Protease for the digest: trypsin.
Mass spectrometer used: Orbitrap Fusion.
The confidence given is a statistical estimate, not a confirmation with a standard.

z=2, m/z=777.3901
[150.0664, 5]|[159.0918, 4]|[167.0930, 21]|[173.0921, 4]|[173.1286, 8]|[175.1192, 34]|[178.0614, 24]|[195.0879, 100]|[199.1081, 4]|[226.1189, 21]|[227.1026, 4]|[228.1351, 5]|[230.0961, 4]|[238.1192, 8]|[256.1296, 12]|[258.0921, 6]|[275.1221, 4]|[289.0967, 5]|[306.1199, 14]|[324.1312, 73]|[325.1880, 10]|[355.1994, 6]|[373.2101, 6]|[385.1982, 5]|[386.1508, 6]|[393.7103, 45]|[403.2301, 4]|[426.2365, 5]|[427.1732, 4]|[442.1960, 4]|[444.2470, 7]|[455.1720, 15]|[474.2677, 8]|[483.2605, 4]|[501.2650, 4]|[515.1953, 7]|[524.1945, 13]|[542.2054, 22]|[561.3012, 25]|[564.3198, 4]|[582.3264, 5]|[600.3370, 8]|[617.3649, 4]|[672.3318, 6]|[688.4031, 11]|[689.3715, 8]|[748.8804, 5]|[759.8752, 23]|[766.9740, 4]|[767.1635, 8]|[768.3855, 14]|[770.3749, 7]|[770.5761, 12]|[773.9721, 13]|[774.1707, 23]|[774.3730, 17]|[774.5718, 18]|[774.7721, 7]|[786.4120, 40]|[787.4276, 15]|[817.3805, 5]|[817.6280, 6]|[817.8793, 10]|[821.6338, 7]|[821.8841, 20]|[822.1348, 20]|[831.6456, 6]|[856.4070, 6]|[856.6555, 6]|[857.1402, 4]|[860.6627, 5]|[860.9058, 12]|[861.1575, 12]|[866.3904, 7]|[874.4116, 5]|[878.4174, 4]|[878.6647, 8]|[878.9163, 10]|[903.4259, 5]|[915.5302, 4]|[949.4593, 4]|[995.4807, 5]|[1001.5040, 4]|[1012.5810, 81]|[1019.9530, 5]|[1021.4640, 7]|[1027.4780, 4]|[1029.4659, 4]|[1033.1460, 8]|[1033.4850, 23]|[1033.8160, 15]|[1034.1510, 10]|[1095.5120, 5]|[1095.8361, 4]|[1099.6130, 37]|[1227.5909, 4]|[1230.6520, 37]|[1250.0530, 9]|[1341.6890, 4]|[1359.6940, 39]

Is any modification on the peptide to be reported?
Modifications to report: none.

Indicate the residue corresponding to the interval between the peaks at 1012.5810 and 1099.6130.
Peak-to-peak difference 87.0320; matches serine (S), residue mass 87.0320.

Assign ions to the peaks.
175.1192 = y1 +R | 403.2301 = y3 +ID | 617.3649 = y5 +TL | 688.4031 = y6 +A | 915.5302 = y8 +QV | 1012.5810 = y9 +P | 1099.6130 = y10 +S | 1230.6520 = y11 +M | 1359.6940 = y12 +E | 748.8804 = y13^2 +H | 195.0879 = b2 +GH | 324.1312 = b3 +E | 455.1720 = b4 +M | 542.2054 = b5 +S | 866.3904 = b8 +PQV | 600.3370 = y5-17 | 1341.6890 = y12-18 | 306.1199 = b3-18 | 524.1945 = b5-18 | 167.0930 = a2 | 768.3855 = precursor-18^2 | 173.0921 = int(AT) | 226.1189 = int(PQ) | 228.1351 = int(QV) | 325.1880 = int(PQV)

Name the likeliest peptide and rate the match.
GHEMSPQVATLIDR (very high)

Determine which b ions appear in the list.
b2, b3, b4, b5 and b8.